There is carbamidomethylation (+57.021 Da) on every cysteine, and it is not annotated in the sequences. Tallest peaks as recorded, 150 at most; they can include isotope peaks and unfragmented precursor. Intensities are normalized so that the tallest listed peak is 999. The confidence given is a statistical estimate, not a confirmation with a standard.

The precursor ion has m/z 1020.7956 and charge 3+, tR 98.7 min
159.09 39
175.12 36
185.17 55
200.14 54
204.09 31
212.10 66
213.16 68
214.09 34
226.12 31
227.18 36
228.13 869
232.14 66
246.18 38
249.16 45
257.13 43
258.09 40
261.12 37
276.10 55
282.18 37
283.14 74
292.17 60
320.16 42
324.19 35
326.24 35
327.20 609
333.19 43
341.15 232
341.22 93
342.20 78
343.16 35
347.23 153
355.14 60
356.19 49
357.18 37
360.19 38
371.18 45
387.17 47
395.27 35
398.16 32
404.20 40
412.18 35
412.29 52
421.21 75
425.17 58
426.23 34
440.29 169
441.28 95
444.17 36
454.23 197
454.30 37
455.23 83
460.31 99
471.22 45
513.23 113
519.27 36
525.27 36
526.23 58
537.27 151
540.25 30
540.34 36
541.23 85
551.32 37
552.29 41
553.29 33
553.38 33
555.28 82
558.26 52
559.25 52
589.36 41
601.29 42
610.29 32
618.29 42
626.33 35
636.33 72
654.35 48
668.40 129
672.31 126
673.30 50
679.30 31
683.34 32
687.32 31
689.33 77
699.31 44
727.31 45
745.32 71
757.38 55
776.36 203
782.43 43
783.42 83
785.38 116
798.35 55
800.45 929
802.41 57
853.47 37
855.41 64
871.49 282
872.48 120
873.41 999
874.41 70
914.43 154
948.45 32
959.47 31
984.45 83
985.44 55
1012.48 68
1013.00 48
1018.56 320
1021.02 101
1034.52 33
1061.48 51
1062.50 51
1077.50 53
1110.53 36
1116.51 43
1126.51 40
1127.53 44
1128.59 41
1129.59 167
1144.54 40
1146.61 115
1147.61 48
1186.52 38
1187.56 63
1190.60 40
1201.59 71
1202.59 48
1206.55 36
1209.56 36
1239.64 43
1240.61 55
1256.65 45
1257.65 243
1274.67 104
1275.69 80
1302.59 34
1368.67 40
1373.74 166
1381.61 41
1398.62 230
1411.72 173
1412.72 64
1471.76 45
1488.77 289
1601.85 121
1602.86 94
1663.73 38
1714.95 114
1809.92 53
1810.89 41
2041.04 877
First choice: YKYPPFSENIEFM(ox)PDANQPPCWWK
Chance of being right: 90%
Not ruled out: none in contention
Modified residues: oxidation on M13
Formula: C144H194N32O39S2
Monoisotopic mass: 3059.3622 Da
Precursor mass error: +0.9 ppm
Cleavages seen: 12 of 23
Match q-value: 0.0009
Source protein: Uncharacterized protein (g.7418, A0A1B6GGH0)
Measured neutral mass: 3059.365 Da
Order not shown by the fragments: Y1-K2, Y3-P5, F6-E8, I10-E11, F12-M13, P14-A16, N17-Q18, W23-K24
Identified fragments: y2 = 333.19 | y3 = 519.27 | y4 = 679.30 | y5 = 776.36 | y6 = 873.41 | y8²⁺ = 558.26 | y11 = 1398.62 | y19²⁺ = 1206.55 | b2 = 292.17 | b8 = 1012.48 | b9 = 1126.51 | b11 = 1368.67 | y7-NH3 = 984.45 | y11-NH3 = 1381.61 | immonium W = 159.09 | y6 isotope = 874.41
Apparently also in the isolation window: VQVILDVQQFAPNEITVK, 2+, precursor 1021.07. Ions: b2 = 228.13 | y2 = 246.18 | b3 = 327.20 | y3 = 347.23 | b4 = 440.29 | y4 = 460.31 | b5 = 553.38 | y5 = 589.36 | b6 = 668.40 | y7 = 800.45 | y8 = 871.49 | y9 = 1018.56 | y10 = 1146.61 | y11 = 1274.67 | y12 = 1373.74 | y13 = 1488.77 | y14 = 1601.85 | y15 = 1714.95

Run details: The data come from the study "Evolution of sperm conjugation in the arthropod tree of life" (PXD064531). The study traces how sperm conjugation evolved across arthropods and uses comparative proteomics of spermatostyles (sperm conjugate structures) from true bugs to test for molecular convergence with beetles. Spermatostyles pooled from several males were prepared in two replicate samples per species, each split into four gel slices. Conditions of this sample: organism: Cuerna striata; material: spermatostyles (pooled from several males); extract: SDS-PAGE gel slice, in-gel tryptic digest; fraction: gel slice 4. For digestion, trypsin was used. The instrument in this experiment was Orbitrap Fusion Lumos.